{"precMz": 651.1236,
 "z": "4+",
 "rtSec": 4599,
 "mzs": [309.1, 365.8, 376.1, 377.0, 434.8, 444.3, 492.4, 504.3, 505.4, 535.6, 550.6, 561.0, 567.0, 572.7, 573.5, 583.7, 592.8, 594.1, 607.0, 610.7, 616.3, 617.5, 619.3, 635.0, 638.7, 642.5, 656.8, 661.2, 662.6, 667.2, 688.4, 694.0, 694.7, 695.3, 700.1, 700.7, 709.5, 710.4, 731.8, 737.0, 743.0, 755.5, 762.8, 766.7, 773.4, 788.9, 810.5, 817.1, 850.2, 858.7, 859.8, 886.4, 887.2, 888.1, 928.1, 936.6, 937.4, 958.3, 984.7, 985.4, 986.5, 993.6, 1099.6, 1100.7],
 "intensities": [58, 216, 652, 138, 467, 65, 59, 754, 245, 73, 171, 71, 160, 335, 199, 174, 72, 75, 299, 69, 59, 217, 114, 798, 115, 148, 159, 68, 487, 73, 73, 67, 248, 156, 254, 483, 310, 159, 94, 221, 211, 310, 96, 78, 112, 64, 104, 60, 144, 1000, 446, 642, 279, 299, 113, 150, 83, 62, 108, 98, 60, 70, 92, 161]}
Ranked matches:
* [+229.1629]-LDDLSLPSNPFLC[+57.0215]GILIQK[+229.1629]: 99%
Modified residues: a TMT 6/10/11-plex tag on the N-terminus, carbamidomethylation on C13 and a TMT 6/10/11-plex tag on K19
Precursor mass error: -0.0 ppm
Share of listed intensity explained: 37%
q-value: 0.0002
Source protein: Zinc finger FYVE domain-containing protein 16 (ZFYVE16, Q7Z3T8)
Location: 1162-1180
Observed mass: 2600.465 Da
Assigned peaks:
ion	m/z
y1+ +K[+229.1629]	376.1
y2+ +Q	504.3
y3+ +I	617.5
y3++	309.1
y4++ +L	365.8
y9++	661.2
y10++ +P	709.5
y11++ +N	766.7
y13++ +PS	858.7
b5+	773.4
b6+ +L	886.4
b9++ +PSN	592.8
b15++	936.6
b5-H2O+	755.5
y1+ isotope	377.0
y2+ isotope	505.4

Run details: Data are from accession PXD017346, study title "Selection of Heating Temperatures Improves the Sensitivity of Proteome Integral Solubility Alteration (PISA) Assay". The analysed material came from Homo sapiens. Sample conditions: material: cell line lysate. The digestion used trypsin. MS/MS on Orbitrap Fusion, fragmentation by CID. MS2 resolution: low (0.5 m/z tolerance).